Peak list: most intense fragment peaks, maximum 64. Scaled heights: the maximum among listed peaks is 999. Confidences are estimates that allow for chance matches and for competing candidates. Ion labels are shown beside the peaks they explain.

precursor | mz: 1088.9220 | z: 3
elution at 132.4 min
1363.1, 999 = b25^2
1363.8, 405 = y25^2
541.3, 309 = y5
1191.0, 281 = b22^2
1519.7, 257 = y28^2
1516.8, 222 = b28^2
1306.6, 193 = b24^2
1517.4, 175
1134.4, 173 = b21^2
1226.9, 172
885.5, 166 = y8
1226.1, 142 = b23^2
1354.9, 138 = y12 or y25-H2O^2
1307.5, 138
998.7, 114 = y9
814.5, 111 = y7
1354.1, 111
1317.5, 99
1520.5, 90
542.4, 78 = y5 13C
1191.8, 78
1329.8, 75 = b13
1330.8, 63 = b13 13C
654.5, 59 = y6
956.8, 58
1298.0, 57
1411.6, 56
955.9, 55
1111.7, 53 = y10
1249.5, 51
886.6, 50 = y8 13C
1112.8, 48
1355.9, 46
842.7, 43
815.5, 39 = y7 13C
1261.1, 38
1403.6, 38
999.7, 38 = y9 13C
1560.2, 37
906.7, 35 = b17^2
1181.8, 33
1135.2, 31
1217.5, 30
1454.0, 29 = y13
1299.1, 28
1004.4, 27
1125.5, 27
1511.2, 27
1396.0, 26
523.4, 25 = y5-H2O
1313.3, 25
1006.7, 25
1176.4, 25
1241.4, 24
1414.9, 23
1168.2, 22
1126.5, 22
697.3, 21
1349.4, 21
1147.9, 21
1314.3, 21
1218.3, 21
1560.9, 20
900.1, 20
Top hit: VQPLTLANALHGNPQEQVDQLLAC[Carbamidomethyl]LPPISK, 99%
Molecular formula: C144H238N40O44S; Calculated monoisotopic mass: 3263.7336 Da; Intensity explained: 68%; Source protein: Flagellar motor switch protein FliG C-terminal domain-containing protein (B9G79_14110, A0A1Z3NB04); Protein's organism: Bdellovibrio bacteriovorus; Order not fixed by the main ion series: V1-Q2, P3-T5, L6-N13, P14-Q17, V18-Q20, P26-I28, S29-K30

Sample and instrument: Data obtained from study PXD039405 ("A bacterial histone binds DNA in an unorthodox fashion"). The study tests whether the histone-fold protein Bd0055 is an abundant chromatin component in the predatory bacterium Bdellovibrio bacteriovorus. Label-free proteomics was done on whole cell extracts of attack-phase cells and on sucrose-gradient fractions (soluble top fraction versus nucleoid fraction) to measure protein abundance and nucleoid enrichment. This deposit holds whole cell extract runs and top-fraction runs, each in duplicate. Recorded for this sample: organism: Bdellovibrio bacteriovorus; material: cells; extract: sucrose gradient top fraction (soluble cytosolic proteins); method: LTQ Orbitrap Velos, CID, 120 min stepped gradient. Enzyme used for proteolysis: trypsin. Fragmentation was carried out by CID. The fragment scans are low resolution (about ±0.5 m/z).